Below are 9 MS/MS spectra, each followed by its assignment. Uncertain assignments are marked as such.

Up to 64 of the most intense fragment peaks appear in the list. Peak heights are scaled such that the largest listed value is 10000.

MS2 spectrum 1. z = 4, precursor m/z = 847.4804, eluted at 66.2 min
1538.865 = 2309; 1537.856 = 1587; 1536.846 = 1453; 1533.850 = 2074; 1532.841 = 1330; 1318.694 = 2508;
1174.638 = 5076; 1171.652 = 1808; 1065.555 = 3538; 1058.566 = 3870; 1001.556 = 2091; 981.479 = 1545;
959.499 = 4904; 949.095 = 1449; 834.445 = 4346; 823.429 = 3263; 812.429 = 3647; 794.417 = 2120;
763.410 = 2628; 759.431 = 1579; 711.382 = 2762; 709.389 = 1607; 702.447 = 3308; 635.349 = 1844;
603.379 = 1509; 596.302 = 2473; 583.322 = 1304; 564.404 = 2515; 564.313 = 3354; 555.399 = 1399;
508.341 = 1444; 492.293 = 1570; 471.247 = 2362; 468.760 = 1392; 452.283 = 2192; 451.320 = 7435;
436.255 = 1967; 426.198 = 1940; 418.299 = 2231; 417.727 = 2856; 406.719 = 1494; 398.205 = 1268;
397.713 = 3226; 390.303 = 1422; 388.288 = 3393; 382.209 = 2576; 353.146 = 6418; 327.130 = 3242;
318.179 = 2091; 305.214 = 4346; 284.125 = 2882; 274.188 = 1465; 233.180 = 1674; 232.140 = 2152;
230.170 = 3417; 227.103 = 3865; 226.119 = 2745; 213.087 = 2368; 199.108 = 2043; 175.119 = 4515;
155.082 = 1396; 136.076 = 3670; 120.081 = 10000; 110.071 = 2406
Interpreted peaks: 120.081 -> imm F, 305.214 -> cleaved tag, 327.130 -> internal PDN, 426.198 -> internal PDNV, 451.320 -> y1+, 555.399 -> y4++, 564.404 -> y2+, 596.302 -> b3+, 709.389 -> b4+, 759.431 -> b5-CH4SO+, 823.429 -> b5+, 949.095 -> y12++, 1001.556 -> b7-CH4SO+, 1065.555 -> b7+
Putative peptide: (+304.21)-GM(+15.99)SLNLEPDNVGVVVFGNDK(+304.21)LIK(+304.21), 0.90
Calculated mass: 3385.9101 Da; Mass error: -5.2 ppm; Intensity explained: 27%; Bond coverage: 8 of 22; Source protein: ATP synthase F(1) complex subunit alpha, mitochondrial (ATP5F1A, P25705)

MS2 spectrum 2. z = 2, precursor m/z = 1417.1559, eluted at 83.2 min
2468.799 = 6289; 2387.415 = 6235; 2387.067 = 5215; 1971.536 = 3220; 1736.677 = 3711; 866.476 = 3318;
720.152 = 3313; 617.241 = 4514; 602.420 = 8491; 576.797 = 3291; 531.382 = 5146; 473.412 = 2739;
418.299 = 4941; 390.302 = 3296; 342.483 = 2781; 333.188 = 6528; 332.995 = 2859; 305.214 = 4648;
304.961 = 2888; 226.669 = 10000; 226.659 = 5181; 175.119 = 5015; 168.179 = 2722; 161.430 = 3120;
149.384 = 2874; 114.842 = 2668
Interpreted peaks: 175.119 -> y1+, 305.214 -> cleaved tag, 333.188 -> y3+, 390.302 -> a1+, 418.299 -> b1+, 531.382 -> b2+, 602.420 -> b3+
Putative peptide: (+304.21)-LLAPDM(+15.99)FTESDDMFAAYFDSAR, 0.40; (+304.21)-LLAPDMFTESDDM(+15.99)FAAYFDSAR, 0.20
The doubt is over which residue is modified.

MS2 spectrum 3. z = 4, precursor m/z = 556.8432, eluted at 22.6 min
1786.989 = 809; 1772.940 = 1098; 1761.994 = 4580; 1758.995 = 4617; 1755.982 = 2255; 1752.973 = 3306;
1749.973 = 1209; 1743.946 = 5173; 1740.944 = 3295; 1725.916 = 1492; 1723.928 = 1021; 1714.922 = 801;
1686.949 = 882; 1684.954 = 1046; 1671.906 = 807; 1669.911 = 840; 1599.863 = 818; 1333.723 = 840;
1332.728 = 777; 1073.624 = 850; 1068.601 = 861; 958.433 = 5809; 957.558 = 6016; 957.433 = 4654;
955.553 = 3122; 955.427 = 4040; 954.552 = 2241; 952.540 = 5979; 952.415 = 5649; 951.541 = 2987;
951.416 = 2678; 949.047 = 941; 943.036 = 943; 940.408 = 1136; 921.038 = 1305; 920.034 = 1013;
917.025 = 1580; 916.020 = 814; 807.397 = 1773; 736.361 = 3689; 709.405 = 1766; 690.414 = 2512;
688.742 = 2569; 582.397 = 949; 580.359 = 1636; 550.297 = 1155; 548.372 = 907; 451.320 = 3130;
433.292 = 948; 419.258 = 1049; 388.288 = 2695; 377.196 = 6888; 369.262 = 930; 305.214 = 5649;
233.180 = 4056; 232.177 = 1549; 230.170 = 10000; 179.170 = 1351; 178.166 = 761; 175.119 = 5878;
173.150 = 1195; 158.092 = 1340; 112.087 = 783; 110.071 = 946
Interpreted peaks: 305.214 -> cleaved tag, 369.262 -> b1++, 433.292 -> b2++, 451.320 -> y1+, 580.359 -> y2+, 709.405 -> y3+
Putative peptide: (+304.21)-K(+304.21)QMSK(+304.21)EEK(+304.21), 0.90
Calculated mass: 2223.3403 Da; Mass error: +1.5 ppm; Intensity explained: 9%; Bond coverage: 5 of 7; Source protein: DNA topoisomerase 1 (TOP1, P11387)

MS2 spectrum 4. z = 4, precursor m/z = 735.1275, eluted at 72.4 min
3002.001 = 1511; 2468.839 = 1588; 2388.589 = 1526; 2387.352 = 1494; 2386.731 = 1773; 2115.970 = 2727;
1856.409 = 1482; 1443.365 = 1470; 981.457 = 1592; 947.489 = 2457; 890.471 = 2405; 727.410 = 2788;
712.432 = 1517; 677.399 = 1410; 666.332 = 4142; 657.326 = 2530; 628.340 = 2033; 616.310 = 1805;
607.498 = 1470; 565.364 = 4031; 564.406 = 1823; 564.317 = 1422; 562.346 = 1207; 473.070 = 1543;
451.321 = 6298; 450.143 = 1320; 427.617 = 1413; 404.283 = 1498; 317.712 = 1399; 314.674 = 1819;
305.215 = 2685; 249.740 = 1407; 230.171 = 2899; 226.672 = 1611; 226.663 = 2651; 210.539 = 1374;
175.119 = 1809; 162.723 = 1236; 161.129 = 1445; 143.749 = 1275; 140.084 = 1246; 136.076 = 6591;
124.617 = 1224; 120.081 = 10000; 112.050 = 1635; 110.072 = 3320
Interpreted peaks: 110.072 -> imm H, 120.081 -> imm F, 136.076 -> imm Y, 305.215 -> cleaved tag, 314.674 -> b3++, 451.321 -> y1+, 565.364 -> y2+, 628.340 -> b3+, 657.326 -> b10-H2O++, 666.332 -> b10++, 712.432 -> y3+, 727.410 -> b4+, 890.471 -> b5+, 947.489 -> b6+
Putative peptide: (+304.21)-HDAVYGPADTMVQYMELFNK(+304.21), 0.90
Calculated mass: 2936.4698 Da; Mass error: +3.8 ppm; Intensity explained: 51%; Bond coverage: 8 of 19; Source protein: Mediator of RNA polymerase II transcription subunit 20 (MED20, Q9H944)

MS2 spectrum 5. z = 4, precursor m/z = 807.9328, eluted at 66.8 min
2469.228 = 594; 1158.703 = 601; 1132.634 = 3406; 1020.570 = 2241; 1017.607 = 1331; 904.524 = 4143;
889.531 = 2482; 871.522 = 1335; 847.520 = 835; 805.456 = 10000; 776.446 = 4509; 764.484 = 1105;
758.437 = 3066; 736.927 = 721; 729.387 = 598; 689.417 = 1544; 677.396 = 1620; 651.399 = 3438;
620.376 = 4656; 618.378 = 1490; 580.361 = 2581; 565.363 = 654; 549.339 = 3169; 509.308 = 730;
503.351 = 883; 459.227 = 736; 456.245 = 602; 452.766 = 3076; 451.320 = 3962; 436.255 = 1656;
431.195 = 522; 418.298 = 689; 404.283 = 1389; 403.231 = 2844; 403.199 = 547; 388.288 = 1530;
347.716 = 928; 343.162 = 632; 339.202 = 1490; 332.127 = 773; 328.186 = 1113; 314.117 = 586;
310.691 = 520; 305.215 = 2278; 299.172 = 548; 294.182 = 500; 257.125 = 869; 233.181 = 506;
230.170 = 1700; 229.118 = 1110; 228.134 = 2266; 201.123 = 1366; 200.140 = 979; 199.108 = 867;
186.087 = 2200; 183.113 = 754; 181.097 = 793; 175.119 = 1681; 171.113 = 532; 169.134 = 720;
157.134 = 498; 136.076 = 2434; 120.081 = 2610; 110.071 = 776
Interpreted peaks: 299.172 -> internal LNA, 305.215 -> cleaved tag, 314.117 -> internal PSM(+15.99)-H2O, 332.127 -> internal PSM(+15.99), 403.199 -> internal ASIM, 404.283 -> b1+, 431.195 -> internal PSM(+15.99)V, 451.320 -> y1+, 459.227 -> internal PTIM(+15.99), 503.351 -> b2+, 580.361 -> y2+, 618.378 -> b3+, 651.399 -> y3+, 689.417 -> b4+, 758.437 -> b5-H2O+, 764.484 -> y4+, 776.446 -> b5+, 847.520 -> y5-CH4SO+, 871.522 -> b6-H2O+, 889.531 -> b6+, 1020.570 -> b7+, 1158.703 -> y8-CH4SO+
Putative peptide: (+304.21)-VVDASIMPSM(+15.99)VSGNLNAPTIM(+15.99)IAEK(+304.21), 0.85
Calculated mass: 3227.7101 Da; Mass error: -2.5 ppm; Intensity explained: 35%; Bond coverage: 11 of 24; Source protein: Choline dehydrogenase, mitochondrial (CHDH, Q8NE62)

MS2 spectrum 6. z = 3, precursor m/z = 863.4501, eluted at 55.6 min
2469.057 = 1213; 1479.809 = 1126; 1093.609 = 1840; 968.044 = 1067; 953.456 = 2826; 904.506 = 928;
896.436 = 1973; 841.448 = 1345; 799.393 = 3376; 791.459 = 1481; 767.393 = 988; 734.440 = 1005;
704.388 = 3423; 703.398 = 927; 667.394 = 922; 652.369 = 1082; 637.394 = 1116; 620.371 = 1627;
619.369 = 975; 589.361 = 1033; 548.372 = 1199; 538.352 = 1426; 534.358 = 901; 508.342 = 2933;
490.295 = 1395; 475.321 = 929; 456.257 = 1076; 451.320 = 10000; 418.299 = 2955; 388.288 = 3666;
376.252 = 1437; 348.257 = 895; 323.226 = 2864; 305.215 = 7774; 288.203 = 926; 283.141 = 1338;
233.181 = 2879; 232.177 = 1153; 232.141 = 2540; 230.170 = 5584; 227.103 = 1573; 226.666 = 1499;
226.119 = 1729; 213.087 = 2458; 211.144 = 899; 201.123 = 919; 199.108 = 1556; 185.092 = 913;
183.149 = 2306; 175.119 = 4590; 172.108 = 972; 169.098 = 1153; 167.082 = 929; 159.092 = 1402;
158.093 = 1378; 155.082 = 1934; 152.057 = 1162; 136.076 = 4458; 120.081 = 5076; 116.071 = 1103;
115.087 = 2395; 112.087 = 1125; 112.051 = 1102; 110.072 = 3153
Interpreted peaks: 120.081 -> imm F, 283.141 -> internal GPQ, 305.215 -> cleaved tag, 451.320 -> y1+, 538.352 -> y2+, 652.369 -> b3+, 667.394 -> y3+, 703.398 -> b4-CH4SO+, 767.393 -> b4+, 896.436 -> b5+, 953.456 -> b6+, 1093.609 -> y7+
Putative peptide: (+304.21)-TVM(+15.99)DEGPQVFAPLSEESK(+304.21), 0.90
Calculated mass: 2587.3337 Da; Mass error: -2.0 ppm; Intensity explained: 28%; Bond coverage: 8 of 17; Source protein: Centromere/kinetochore protein zw10 homolog (ZW10, O43264)

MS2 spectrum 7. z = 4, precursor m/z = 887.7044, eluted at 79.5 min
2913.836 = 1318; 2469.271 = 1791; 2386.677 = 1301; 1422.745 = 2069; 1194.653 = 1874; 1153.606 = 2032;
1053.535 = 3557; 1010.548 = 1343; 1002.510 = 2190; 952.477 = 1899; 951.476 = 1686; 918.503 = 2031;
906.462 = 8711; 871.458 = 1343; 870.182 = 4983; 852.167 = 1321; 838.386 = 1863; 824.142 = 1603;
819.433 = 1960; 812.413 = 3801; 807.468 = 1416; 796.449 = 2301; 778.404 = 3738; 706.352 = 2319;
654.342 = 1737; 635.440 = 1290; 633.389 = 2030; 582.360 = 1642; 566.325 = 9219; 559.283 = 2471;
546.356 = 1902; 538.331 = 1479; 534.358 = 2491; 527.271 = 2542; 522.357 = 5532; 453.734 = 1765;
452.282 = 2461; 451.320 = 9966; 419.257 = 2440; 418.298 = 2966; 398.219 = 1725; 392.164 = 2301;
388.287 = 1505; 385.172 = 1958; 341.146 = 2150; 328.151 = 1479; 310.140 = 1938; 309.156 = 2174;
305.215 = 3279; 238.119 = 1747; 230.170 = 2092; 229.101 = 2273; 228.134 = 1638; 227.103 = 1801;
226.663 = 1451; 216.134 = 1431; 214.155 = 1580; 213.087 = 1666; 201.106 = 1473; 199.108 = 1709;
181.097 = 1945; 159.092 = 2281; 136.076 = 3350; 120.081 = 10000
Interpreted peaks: 120.081 -> imm F, 159.092 -> imm W, 305.215 -> cleaved tag, 310.140 -> internal PET-H2O, 328.151 -> internal PET, 341.146 -> internal PDQ, 419.257 -> b1+, 451.320 -> y1+, 538.331 -> a2+, 566.325 -> b2+, 582.360 -> y2+, 778.404 -> b4+, 906.462 -> b5+, 1002.510 -> y5+, 1053.535 -> b6+
Putative peptide: (+304.21)-NFPDQFVQITDPTQPETIAVM(+15.99)SWMK(+304.21), 0.65; (+304.21)-NFPDQFVQITDPTQPETIAVMSWM(+15.99)K(+304.21), 0.25
The doubt is over which residue is modified.
Source protein: Carboxypeptidase D (CPD, O75976)

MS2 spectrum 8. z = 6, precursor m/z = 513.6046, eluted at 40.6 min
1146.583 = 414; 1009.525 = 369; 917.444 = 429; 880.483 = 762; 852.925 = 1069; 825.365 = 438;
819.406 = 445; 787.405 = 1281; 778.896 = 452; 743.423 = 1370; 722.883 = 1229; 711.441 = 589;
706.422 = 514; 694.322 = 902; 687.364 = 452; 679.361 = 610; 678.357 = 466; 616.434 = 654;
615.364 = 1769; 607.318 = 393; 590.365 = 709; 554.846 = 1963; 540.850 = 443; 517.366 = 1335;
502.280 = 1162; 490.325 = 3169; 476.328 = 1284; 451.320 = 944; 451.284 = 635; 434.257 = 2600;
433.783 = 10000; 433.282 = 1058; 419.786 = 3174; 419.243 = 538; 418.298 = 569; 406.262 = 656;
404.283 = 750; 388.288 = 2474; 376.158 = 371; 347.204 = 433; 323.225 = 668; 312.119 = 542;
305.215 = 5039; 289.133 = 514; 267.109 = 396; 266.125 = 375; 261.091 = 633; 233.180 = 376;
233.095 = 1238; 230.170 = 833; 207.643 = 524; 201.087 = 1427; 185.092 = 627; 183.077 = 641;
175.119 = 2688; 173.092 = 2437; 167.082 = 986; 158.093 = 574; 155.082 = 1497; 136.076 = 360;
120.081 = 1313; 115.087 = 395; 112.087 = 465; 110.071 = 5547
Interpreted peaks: 110.071 -> imm H, 112.087 -> imm R-NH3, 158.093 -> y1-NH3+, 175.119 -> y1+, 289.133 -> y2-NH3+, 305.215 -> cleaved tag, 406.262 -> a1+, 419.243 -> y3+, 433.783 -> b2++, 434.257 -> b1+, 490.325 -> b3++, 502.280 -> y4-CH4SO+, 554.846 -> b4++, 590.365 -> b5++, 615.364 -> y5-CH4SO+, 679.361 -> y5+, 743.423 -> y6-CH4SO+, 787.405 -> y13-CH4SO++, 819.406 -> y13++, 880.483 -> y7-CH4SO+, 1009.525 -> y8-CH4SO+, 1146.583 -> y9-CH4SO+
Putative peptide: (+304.21)-EK(+304.21)LEAEMEAARHEHQLM(+15.99)LMR, 0.90
Calculated mass: 3075.5913 Da; Mass error: -2.4 ppm; Intensity explained: 54%; Bond coverage: 9 of 19; Source protein: Paraspeckle component 1 (PSPC1, Q8WXF1)

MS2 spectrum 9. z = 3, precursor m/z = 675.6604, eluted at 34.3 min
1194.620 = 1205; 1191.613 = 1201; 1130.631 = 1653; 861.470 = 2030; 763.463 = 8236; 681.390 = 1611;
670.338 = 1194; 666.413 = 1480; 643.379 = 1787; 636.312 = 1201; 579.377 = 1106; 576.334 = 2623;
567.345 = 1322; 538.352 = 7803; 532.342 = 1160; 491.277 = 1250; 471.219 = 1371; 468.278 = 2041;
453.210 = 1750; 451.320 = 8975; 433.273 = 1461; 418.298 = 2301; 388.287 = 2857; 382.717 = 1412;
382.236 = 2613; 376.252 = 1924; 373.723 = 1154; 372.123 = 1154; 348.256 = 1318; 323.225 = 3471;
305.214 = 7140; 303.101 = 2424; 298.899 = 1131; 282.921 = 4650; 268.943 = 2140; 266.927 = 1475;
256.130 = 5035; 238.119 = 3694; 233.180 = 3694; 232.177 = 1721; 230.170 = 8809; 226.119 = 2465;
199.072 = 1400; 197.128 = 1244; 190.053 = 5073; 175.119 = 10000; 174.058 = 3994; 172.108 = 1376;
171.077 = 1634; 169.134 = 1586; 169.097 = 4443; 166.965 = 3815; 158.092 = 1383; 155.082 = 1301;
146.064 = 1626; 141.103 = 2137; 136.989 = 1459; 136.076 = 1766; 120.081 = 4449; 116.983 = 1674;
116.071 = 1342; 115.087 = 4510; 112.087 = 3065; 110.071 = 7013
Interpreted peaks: 146.064 -> a1+, 174.058 -> b1+, 238.119 -> internal SPA-H2O, 256.130 -> internal SPA, 303.101 -> b2+, 305.214 -> cleaved tag, 372.123 -> b3-H2O+, 373.723 -> y4-NH3++, 382.236 -> y4++, 451.320 -> y1+, 471.219 -> internal PASSQ, 538.352 -> y2+, 666.413 -> y3+, 763.463 -> y4+
Putative peptide: (+42.01)-MESPASSQPASM(+15.99)PQSK(+304.21), 0.90
Calculated mass: 2023.9515 Da; Mass error: +3.9 ppm; Intensity explained: 31%; Bond coverage: 6 of 15; Source protein: Dual specificity mitogen-activated protein kinase kinase 3 (MAP2K3, P46734)

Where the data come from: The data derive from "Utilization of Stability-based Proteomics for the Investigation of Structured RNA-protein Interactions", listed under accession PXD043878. Organism of origin: Homo sapiens. Experimental condition: strain: LNCaP; material: nuclear lysate. Peptides were generated by digestion with trypsin. How were the spectra acquired? On Orbitrap Exploris 480, using HCD.